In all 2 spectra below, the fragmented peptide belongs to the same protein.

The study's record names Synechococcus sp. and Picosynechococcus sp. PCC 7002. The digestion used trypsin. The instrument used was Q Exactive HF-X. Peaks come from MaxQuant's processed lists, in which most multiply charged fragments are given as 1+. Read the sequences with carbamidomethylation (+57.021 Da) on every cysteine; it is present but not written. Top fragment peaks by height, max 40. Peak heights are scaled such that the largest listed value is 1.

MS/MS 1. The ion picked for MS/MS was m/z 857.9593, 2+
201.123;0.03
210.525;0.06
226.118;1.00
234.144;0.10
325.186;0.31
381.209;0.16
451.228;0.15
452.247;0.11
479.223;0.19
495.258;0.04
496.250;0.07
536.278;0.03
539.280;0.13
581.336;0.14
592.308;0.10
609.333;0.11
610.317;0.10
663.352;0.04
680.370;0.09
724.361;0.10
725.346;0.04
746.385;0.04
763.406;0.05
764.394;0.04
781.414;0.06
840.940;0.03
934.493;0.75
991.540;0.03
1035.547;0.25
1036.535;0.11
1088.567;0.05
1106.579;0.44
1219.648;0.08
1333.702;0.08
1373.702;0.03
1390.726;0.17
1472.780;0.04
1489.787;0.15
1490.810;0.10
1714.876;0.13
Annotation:
y2 +SK 234.144
y3 +F 381.209
y4 +A 452.247
y5 +S 539.280
y6 +A 610.317
y7 +N 724.361
y9 +PI 934.493
y10 +T 1035.547
y11 +A 1106.579
y12 +L 1219.648
y13 +N 1333.702
y14 +G 1390.726
y15 +V 1489.787
b2 +PQ 226.118
b3 +V 325.186
b5 +GN 496.250
b6 +L 609.333
b7 +A 680.370
b8 +T 781.414
y14-NH3 1373.702
y15-NH3 1472.780
b5-NH3 479.223
b6-NH3 592.308
b8-H2O 763.406
b8-NH3 764.394
b11-NH3 1088.567
a6 581.336
Peptide call: PQVGNLATPINASAFSK (99%)

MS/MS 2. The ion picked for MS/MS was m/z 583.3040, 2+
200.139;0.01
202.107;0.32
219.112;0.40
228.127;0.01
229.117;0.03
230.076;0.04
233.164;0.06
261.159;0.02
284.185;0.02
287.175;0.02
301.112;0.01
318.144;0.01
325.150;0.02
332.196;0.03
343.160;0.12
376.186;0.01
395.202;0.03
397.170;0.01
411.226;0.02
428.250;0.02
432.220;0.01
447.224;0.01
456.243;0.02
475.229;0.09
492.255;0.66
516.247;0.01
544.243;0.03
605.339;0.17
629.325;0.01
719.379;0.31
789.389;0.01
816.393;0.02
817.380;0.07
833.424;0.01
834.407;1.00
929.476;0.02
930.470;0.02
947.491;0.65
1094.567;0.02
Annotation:
y3 +GYR 395.202
y4 +P 492.255
y5 +L 605.339
y6 +N 719.379
y7 +N[Deamidated] 834.407
y8 +I 947.491
y9 +F 1094.567
b2 +AF 219.112
b3 +I 332.196
b4 +N[Deamidated] 447.224
y4-NH3 475.229
y7-NH3 817.380
y8-NH3 930.470
b5-NH3 544.243
int. IN[Deamidated] 229.117
int. N[Deamidated]N 230.076
int. FI-CO 233.164
int. FI 261.159
int. PGY 318.144
int. IN[Deamidated]N 343.160
int. FIN[Deamidated] 376.186
int. IN[Deamidated]NL 456.243
Peptide call: AFIN[Deamidated]NLPGYR (99%)

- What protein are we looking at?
  Photosystem I reaction center subunit XI (psaL, Q54753, Picosynechococcus sp.).

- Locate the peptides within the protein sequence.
  PQVGNLATPINASAFSK (10-26), AFINNLPGYR (27-36).

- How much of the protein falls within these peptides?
  covered=27; length=152 residues; coverage=18%